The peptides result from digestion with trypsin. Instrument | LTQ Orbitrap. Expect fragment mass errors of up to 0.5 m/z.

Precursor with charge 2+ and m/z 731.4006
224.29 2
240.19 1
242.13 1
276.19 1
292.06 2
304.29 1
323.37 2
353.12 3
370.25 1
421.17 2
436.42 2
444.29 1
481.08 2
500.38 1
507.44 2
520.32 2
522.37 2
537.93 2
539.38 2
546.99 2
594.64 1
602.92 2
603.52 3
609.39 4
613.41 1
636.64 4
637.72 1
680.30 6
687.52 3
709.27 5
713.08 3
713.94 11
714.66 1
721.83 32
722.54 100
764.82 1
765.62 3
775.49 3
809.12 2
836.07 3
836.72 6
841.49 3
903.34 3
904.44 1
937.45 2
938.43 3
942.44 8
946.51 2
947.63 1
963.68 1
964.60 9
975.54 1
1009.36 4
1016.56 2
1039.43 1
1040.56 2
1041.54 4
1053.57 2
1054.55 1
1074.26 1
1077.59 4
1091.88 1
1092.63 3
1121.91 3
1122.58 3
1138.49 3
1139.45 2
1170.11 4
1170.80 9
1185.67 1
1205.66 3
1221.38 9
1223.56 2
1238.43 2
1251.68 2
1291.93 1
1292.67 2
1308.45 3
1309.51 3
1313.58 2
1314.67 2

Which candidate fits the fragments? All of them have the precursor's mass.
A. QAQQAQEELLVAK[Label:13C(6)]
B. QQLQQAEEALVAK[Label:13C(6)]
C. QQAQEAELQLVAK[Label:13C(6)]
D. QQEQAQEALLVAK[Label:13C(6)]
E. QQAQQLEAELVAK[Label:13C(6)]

B
A count of matched b and y ions gives 6 for A, 16 for B, 8 for C, 9 for D and 10 for E.

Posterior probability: 0.99
Fragment assignments: 323.37 (y3) | 353.12 (b3-17) | 603.52 (y11^2) | 609.39 (b5-17) | 636.64 (y6) | 637.72 (y6 13C) | 680.30 (b6-17) | 722.54 (precursor-18^2) | 765.62 (y7) | 836.72 (y8) | 937.45 (b8-18) | 938.43 (b8-17) | 964.60 (y9) | 1009.36 (b9-17) | 1092.63 (y10) | 1122.58 (b10-17) | 1205.66 (y11)